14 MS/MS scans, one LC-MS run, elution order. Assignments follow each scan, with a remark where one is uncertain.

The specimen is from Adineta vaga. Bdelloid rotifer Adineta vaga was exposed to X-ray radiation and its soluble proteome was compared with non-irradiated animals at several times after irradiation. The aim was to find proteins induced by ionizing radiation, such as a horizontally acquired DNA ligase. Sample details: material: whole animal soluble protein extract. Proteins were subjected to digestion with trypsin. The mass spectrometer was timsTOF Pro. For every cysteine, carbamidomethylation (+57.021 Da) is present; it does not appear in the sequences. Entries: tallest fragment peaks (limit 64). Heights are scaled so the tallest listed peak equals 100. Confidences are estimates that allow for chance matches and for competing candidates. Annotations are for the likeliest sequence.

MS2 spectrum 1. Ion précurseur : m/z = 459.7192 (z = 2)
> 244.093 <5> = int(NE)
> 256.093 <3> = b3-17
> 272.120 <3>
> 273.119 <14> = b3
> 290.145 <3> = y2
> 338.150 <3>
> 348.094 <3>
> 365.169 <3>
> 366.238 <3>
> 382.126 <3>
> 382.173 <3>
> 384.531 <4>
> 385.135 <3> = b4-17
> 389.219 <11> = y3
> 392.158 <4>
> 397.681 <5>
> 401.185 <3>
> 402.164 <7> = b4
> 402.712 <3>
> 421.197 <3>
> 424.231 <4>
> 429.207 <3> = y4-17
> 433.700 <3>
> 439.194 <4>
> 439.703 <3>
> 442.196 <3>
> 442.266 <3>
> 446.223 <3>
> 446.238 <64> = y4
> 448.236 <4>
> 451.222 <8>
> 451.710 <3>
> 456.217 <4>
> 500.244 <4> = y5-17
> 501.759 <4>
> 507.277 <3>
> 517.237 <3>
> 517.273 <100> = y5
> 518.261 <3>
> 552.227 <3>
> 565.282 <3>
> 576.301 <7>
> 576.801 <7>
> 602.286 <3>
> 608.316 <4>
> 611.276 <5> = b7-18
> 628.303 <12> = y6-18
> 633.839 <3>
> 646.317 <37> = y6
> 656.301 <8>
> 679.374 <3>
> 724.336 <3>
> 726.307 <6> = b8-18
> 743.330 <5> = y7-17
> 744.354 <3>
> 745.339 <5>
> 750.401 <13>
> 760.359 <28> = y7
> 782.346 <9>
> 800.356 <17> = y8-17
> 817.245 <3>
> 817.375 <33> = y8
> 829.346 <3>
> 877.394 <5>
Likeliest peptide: TGNEAGVDR - 99%
Modifications: none
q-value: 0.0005

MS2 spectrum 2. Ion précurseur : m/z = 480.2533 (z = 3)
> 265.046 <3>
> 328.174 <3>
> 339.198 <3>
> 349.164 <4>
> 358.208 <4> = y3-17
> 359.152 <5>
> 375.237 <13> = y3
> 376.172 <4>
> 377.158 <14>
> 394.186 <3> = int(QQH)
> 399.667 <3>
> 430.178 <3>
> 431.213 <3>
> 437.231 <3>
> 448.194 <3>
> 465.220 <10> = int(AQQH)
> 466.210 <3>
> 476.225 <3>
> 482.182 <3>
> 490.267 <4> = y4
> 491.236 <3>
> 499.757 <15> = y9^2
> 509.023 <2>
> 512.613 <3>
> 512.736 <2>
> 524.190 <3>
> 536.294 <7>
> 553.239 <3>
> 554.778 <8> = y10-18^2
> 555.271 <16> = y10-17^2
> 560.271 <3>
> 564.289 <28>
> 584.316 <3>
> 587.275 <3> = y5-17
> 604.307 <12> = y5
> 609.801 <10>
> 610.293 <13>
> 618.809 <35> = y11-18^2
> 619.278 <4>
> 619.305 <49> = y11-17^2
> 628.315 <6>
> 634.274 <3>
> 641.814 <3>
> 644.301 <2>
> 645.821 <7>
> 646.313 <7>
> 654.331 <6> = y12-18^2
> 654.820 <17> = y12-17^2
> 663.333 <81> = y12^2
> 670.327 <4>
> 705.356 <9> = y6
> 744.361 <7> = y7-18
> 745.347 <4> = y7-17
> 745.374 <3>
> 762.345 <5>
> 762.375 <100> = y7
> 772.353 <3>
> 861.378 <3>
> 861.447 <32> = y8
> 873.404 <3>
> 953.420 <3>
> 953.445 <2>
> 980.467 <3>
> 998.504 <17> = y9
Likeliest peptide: LAQQHVGTNDSLR - 99%
Modifications: none
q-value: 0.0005

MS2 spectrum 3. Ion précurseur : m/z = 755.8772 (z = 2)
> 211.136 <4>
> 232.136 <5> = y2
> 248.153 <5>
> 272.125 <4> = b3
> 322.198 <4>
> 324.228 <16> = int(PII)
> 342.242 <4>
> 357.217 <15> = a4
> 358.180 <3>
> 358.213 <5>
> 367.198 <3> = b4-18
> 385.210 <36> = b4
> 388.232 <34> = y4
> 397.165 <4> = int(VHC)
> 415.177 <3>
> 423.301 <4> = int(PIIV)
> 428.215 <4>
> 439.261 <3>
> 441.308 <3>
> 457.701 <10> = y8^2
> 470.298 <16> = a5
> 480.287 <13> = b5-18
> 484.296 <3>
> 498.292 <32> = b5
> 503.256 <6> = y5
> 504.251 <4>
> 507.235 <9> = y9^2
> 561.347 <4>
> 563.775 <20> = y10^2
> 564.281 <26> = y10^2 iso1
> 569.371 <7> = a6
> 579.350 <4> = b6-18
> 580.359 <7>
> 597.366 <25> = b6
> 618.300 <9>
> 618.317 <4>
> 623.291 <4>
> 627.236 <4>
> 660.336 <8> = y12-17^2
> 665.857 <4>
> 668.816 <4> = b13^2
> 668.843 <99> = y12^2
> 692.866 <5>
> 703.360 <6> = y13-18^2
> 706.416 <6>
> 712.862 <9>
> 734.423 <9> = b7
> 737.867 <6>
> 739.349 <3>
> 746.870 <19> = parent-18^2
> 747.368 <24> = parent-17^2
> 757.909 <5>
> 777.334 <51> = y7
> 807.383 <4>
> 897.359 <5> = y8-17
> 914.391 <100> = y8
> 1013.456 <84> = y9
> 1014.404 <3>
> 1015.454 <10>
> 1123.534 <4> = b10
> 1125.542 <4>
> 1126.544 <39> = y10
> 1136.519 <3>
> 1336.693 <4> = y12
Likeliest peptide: SSPIIVHCNDGVGR - 99%
Modifications: only the fixed ones
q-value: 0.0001

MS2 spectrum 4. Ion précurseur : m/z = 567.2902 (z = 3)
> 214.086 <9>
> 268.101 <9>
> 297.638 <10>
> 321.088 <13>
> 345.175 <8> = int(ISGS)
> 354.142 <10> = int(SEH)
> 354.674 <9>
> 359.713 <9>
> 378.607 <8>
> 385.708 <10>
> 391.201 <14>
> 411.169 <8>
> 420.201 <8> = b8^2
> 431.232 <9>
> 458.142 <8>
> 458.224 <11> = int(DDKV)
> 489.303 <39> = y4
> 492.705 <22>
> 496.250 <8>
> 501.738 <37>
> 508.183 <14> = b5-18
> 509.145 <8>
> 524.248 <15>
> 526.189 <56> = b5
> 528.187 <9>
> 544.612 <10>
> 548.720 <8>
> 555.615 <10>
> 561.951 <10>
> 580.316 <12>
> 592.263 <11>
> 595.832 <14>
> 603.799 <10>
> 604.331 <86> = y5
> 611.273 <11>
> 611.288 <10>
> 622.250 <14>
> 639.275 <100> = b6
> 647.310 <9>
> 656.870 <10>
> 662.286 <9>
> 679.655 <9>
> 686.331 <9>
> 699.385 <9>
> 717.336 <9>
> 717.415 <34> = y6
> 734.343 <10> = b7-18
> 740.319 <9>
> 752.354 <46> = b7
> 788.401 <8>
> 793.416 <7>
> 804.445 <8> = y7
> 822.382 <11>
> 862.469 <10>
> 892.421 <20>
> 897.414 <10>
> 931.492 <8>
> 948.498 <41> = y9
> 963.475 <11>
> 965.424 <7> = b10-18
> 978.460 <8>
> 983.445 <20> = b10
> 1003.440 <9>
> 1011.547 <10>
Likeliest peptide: DGSEHIISGSIDDKVK - 99%
Modifications: none
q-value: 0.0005

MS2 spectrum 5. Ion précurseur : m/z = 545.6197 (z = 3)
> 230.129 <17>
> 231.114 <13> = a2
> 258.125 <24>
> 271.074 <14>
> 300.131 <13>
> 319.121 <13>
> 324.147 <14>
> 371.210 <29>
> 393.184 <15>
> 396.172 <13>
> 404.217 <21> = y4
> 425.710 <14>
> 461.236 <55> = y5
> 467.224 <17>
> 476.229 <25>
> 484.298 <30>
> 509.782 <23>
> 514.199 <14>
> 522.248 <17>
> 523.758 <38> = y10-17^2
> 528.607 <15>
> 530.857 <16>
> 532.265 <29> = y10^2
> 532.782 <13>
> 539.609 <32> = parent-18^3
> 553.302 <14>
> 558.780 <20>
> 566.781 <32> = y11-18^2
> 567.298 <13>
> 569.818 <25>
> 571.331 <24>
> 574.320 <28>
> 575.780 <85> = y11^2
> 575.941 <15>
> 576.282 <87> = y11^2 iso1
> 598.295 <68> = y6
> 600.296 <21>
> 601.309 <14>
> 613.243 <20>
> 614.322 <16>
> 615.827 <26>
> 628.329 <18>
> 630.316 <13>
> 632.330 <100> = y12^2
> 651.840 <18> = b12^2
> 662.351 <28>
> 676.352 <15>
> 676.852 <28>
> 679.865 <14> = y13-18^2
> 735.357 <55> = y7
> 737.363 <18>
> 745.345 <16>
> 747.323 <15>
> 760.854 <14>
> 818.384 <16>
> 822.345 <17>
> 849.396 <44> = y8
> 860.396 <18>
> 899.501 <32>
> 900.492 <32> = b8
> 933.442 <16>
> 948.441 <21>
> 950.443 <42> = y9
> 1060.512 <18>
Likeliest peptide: (pyro)-QFLISLTNHHGAEGK - 50%; (pyro)-QFLLSLTNHHGAEGK - 50%

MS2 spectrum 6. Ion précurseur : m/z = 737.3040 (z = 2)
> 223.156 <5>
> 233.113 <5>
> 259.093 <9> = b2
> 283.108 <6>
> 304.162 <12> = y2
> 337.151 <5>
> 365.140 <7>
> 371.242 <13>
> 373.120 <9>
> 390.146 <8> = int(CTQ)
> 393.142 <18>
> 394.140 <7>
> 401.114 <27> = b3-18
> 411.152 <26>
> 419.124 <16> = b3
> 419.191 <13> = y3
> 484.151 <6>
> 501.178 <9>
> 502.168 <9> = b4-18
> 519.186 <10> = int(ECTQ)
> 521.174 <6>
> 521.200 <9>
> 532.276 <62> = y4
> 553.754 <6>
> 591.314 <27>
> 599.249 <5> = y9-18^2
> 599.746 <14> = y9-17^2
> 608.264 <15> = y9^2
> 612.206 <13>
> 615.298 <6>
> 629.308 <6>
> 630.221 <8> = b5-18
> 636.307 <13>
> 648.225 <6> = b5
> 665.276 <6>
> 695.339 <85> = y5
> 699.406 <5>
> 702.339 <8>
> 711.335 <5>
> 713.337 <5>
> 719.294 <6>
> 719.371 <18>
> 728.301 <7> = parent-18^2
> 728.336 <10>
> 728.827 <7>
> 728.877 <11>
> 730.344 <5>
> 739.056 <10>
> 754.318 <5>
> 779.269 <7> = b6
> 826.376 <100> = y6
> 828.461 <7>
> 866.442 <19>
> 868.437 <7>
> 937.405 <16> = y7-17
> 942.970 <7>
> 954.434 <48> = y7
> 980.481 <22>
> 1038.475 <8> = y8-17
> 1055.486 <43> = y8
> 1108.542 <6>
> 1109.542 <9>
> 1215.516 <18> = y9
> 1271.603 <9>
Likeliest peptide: EECTQMYLDER - 99%
Modifications: only the fixed ones
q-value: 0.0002
Likely also present: SNYQNFQSSLER, charge 2, m/z 736.85; its peaks: 591.314 [y5]; 719.371 [y6]; 754.318 [b6]; 866.442 [y7]; 980.481 [y8]; 1108.542 [y9]; 1271.603 [y10]

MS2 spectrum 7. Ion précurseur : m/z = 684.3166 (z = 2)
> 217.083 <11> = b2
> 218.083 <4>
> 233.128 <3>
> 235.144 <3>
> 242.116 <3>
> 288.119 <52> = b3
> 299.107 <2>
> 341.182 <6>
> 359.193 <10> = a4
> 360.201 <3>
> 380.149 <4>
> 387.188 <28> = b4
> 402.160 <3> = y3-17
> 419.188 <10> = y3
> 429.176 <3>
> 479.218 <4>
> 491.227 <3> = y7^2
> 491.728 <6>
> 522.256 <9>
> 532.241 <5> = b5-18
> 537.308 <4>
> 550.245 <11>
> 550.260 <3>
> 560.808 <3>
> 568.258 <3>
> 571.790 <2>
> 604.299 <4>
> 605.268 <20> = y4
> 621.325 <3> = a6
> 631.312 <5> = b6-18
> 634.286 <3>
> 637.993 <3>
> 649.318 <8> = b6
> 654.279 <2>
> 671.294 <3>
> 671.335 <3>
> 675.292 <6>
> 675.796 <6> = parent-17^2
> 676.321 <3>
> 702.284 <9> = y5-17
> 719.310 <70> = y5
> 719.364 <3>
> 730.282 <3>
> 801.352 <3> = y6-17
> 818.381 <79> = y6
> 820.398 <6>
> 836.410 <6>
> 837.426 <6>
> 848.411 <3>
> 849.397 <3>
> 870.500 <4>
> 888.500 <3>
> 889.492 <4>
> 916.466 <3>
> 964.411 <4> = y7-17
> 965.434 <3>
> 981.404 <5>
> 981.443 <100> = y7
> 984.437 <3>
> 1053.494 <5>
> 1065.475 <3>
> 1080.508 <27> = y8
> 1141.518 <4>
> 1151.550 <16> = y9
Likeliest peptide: TDAVYVNWRED - 99%
Modifications: none
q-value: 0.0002

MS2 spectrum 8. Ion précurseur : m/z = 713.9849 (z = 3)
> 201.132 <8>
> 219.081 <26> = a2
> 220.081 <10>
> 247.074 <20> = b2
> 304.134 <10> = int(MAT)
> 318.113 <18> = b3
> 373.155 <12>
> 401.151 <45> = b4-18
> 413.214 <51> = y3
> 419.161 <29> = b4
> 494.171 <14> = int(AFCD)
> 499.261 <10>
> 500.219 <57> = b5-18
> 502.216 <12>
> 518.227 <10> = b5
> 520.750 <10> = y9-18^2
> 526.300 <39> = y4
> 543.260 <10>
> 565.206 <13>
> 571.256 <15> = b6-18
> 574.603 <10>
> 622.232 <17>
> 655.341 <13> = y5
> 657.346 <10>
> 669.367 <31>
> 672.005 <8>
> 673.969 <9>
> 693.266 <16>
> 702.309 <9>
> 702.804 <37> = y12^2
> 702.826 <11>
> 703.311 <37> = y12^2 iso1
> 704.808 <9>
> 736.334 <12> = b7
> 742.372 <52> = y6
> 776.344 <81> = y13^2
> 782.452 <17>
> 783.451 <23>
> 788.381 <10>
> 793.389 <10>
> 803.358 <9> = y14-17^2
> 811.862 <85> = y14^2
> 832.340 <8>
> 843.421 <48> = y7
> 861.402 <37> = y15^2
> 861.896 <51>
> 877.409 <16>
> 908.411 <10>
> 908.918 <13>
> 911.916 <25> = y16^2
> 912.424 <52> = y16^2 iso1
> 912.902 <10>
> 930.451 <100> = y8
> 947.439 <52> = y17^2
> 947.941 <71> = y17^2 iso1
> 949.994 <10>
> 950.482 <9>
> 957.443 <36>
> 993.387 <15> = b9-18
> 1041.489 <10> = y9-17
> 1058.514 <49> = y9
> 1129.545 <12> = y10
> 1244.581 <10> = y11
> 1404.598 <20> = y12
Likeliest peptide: DMATVAFCDAQSTSEIHEK - 99%
Modifications: only the fixed ones
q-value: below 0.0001

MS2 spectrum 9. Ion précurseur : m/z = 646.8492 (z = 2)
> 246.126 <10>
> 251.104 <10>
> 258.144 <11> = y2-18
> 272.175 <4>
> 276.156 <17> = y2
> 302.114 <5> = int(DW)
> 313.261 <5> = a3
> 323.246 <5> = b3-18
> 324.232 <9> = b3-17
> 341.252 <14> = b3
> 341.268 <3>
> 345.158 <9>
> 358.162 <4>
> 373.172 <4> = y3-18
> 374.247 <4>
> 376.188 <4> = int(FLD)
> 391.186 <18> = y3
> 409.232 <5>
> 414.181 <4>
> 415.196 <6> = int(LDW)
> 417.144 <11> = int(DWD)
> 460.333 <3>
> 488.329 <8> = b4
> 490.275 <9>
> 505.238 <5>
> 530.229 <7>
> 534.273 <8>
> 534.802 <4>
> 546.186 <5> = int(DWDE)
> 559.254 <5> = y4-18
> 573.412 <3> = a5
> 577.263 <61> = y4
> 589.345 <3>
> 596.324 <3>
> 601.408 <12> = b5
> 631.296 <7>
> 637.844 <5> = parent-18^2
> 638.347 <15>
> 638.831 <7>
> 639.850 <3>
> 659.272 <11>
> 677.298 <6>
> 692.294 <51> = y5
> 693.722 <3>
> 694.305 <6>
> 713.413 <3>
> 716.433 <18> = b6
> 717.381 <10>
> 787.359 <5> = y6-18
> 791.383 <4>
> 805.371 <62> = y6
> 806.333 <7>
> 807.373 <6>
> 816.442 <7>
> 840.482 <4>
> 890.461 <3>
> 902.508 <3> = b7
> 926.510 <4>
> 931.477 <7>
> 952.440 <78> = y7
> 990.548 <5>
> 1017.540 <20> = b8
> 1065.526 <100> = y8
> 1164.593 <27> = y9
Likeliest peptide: KVIFLDWDEK - 99%
Modifications: none
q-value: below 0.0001

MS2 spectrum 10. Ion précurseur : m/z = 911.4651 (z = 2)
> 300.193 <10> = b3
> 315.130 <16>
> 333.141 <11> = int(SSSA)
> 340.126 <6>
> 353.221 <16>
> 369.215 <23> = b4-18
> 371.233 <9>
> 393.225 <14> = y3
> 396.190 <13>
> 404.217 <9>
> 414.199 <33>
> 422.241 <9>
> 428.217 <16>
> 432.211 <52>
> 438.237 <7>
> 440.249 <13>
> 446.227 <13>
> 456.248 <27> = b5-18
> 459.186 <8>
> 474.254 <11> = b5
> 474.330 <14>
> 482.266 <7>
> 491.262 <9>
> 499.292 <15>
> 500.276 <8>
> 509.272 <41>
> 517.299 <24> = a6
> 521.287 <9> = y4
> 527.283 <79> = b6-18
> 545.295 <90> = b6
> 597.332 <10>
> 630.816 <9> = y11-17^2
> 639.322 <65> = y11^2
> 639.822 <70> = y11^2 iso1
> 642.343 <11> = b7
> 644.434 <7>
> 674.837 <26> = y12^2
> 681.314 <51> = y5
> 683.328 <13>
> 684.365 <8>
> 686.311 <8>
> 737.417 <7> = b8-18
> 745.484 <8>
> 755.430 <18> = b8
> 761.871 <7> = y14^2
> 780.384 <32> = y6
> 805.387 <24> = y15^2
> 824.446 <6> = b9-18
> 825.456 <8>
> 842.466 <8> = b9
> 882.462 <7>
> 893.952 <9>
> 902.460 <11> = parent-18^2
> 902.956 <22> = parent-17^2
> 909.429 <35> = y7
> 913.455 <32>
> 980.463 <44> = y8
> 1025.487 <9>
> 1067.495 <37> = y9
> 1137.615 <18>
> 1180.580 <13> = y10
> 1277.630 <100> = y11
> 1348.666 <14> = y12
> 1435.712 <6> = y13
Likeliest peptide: VISSSAPLSAEVCQFAR - 99%
Modifications: only the fixed ones
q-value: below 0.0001

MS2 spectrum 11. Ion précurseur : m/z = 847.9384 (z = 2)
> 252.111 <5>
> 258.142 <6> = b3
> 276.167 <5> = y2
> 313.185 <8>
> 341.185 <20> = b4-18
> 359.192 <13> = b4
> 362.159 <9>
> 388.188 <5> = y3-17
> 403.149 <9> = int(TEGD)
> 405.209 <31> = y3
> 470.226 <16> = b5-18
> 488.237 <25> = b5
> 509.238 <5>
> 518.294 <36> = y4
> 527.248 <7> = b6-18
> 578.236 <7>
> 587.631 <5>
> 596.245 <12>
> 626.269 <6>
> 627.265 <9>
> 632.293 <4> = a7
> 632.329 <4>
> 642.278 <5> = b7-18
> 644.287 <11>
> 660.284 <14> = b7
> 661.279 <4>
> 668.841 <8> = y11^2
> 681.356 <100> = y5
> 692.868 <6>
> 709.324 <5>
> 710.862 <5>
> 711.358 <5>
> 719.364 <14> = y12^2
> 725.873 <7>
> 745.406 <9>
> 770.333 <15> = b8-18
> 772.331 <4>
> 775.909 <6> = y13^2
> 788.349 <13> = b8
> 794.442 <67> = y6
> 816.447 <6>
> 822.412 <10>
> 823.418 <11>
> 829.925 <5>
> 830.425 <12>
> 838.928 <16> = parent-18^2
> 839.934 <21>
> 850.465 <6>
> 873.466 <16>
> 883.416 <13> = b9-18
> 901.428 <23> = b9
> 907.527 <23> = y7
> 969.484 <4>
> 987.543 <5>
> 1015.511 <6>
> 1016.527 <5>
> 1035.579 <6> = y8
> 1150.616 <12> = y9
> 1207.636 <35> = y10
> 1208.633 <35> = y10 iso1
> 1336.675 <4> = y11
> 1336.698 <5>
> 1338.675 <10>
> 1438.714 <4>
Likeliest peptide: SGLTEGDQIIYIETR - 99%
Modifications: none
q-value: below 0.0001

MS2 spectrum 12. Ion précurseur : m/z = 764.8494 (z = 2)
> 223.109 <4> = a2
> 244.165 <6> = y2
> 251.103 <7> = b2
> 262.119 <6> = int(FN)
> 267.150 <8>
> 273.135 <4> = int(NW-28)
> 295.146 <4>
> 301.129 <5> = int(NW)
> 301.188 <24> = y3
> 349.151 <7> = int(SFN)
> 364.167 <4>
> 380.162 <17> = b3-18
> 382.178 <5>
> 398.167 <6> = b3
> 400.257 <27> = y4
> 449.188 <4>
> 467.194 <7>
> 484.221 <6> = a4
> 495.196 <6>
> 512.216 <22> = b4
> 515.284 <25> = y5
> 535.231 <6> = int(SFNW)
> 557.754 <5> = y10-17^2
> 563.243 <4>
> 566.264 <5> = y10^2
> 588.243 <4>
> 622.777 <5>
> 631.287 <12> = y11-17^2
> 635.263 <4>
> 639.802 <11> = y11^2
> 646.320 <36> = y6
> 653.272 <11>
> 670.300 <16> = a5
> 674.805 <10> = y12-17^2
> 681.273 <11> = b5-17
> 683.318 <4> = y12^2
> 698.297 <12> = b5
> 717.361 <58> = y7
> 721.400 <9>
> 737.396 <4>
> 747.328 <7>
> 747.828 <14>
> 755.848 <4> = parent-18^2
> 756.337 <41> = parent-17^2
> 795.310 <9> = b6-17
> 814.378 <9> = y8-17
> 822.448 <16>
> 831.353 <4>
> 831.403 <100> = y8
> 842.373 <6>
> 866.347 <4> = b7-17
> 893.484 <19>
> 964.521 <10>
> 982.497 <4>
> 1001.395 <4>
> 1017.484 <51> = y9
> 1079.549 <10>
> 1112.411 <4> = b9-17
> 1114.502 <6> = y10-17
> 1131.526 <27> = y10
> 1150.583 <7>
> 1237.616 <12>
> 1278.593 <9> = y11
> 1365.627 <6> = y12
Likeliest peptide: YSFNWNAMDVGPK - 99%
Modifications: none
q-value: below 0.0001

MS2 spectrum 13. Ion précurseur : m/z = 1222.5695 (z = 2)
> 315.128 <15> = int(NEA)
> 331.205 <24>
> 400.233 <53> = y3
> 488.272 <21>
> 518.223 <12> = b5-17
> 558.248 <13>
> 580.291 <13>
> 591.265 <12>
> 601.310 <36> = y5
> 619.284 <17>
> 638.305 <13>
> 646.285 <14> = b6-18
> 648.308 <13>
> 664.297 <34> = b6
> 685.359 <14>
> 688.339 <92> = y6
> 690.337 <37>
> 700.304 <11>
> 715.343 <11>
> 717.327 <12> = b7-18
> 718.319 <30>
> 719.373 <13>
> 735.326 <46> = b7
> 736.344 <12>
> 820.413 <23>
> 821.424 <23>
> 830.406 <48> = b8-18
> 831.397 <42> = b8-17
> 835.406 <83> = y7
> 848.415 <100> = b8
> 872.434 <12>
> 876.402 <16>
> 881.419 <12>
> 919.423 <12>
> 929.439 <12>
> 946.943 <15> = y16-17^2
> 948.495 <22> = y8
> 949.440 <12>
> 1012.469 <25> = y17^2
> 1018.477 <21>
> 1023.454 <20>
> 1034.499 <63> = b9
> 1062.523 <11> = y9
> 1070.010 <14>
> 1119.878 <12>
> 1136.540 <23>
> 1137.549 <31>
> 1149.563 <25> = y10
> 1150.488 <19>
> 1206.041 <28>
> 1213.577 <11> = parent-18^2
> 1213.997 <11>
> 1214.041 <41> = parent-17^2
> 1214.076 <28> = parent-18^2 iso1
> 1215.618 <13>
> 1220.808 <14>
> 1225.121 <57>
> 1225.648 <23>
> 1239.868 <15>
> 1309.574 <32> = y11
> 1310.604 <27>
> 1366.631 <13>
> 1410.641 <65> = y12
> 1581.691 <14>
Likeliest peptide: GYSLNEALWTCSNLFSNSPQR - 99%
Modifications: only the fixed ones
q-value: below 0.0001

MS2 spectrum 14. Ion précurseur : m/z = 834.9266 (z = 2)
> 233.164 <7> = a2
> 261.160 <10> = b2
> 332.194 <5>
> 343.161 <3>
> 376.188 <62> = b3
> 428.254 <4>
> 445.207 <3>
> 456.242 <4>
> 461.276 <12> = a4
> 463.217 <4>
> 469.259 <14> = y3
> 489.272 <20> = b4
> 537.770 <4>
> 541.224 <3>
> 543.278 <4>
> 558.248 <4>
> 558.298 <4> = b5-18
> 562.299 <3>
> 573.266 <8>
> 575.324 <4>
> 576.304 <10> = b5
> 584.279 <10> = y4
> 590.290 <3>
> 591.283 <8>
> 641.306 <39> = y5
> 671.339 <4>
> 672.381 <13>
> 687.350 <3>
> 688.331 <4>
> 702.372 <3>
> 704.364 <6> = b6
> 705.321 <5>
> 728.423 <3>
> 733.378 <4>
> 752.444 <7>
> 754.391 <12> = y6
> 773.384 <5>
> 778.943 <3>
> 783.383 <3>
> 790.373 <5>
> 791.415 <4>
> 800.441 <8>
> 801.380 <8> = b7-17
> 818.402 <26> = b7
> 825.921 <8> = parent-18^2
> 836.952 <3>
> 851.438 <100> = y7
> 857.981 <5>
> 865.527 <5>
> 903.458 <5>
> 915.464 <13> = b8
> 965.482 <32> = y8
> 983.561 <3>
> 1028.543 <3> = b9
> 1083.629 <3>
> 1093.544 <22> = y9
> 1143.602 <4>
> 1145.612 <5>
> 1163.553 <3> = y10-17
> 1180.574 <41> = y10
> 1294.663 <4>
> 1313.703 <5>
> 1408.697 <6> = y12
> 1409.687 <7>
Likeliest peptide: FIDISQNPIGDFFR - 99%
Modifications: none
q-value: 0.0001